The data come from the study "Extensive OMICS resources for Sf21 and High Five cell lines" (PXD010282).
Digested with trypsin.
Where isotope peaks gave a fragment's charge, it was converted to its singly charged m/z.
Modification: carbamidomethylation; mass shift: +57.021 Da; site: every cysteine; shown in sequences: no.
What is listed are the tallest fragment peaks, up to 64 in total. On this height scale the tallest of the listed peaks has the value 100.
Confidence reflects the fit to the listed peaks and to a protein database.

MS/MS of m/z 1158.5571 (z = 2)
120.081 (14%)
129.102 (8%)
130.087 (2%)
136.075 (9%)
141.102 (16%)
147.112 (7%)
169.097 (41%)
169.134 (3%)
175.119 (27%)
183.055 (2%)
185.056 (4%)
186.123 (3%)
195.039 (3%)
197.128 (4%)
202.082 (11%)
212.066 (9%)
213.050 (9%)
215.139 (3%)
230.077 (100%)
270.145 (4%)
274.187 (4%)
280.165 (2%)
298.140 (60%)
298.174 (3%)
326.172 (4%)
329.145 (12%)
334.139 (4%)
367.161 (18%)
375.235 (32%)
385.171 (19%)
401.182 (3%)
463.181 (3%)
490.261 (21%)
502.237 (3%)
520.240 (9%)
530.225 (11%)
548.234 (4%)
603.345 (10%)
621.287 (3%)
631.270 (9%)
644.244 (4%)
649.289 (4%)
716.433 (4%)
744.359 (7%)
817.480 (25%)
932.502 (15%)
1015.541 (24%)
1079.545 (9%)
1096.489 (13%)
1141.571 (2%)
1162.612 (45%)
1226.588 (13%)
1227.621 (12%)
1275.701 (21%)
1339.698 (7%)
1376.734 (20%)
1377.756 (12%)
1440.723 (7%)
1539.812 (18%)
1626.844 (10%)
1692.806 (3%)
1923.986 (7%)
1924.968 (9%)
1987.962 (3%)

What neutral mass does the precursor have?
By the relation M = (m/z − 1.00728) × 2, M is 2315.100 Da.

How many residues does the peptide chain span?
Number of residues: 20.

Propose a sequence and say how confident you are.
DNVPAESYTLFM[Oxidation]DTLLDTVR
Estimated probability: 99%

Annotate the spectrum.
120.081 imm(F)
136.075 imm(Y)
141.102 PA-28 internal
169.097 PA internal
169.134 VP-28 internal
175.119 y1
197.128 VP internal
202.082 a2
212.066 b2-18
213.050 b2-17
215.139 TL internal
230.077 b2
274.187 y2
298.140 PAE internal
329.145 b3
375.235 y3
385.171 PAES internal
490.261 y4
548.234 PAESY internal
603.345 y5
716.433 y6
817.480 y7
932.502 y8
1015.541 y9-64
1079.545 y9
1162.612 y10-64
1226.588 y10
1275.701 y11-64
1339.698 y11
1376.734 y12-64
1440.723 y12
1539.812 y13-64
1626.844 y14-64
1987.962 y17

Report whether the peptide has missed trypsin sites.
The peptide contains none.